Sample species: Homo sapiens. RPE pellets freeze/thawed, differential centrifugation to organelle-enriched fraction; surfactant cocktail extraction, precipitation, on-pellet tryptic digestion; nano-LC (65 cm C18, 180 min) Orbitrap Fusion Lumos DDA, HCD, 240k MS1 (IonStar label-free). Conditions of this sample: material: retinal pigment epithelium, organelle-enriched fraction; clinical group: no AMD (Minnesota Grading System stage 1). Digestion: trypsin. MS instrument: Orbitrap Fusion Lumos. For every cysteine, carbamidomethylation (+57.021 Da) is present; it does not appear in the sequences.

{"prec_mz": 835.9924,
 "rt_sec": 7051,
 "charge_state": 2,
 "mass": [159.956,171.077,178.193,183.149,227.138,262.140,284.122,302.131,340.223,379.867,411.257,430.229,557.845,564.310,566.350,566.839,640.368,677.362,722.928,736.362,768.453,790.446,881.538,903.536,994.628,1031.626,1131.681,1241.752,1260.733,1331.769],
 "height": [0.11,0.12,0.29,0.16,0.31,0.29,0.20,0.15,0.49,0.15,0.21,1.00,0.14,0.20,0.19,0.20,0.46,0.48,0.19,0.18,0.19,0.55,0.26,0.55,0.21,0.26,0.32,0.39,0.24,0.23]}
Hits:
- [+42.0106]-ALLAEHLLKPLPADK | 99%
Modified residues: acetylation on the N-terminus
Formula: C78H131N19O21
Error: -3.9 ppm
Protein match: Glycolipid transfer protein (GLTP, Q9NZD2)
Protein's organism: Homo sapiens
Neutral mass: 1669.970 Da
Interpreted peaks:
430.229 y4
903.536 b8
790.446 b7
340.223 b3
677.362 b6
640.368 y6
1241.752 b11
1131.681 y10
227.138 b2
262.140 y2
1031.626 b9
881.538 y8
1260.733 y11
1331.769 y12
411.257 b4
994.628 y9
284.122 int(PAD)
566.350 y10^2
768.453 y7
722.928 y13^2